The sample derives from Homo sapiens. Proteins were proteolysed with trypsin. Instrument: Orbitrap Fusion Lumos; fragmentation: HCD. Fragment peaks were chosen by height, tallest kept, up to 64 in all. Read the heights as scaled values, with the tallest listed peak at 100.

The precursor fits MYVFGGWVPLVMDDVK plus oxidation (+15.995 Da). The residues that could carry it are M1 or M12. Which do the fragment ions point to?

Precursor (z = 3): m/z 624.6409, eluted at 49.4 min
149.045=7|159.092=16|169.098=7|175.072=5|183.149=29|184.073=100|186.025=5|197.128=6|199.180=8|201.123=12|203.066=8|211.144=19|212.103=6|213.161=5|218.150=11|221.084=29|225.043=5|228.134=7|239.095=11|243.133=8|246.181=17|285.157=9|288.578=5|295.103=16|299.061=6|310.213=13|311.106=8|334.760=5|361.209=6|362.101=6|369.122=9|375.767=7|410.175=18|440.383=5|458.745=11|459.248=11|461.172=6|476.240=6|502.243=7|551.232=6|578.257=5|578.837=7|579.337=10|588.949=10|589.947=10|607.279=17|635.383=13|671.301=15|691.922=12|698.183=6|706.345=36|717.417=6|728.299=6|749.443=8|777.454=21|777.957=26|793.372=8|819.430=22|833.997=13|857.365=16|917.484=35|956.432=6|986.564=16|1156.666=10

The observation of b3+ at 410.175, y6+ at 706.345 and y7+ at 819.430 is consistent with M1 and inconsistent with M12. The peptide is M(+15.99)YVFGGWVPLVMDDVK, with the modification on M1.

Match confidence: secure
Peak identities: 159.092 -> immonium W, 246.181 -> y2+, 310.213 -> int VPL, 311.106 -> b2+, 361.209 -> y3+, 362.101 -> int MDD, 410.175 -> b3+, 458.745 -> y8++, 459.248 -> y8++ iso1, 461.172 -> int VMDD, 476.240 -> y4+, 607.279 -> y5+, 706.345 -> y6+, 793.372 -> b7-CH4SO+, 819.430 -> y7+, 857.365 -> b7+, 956.432 -> b8+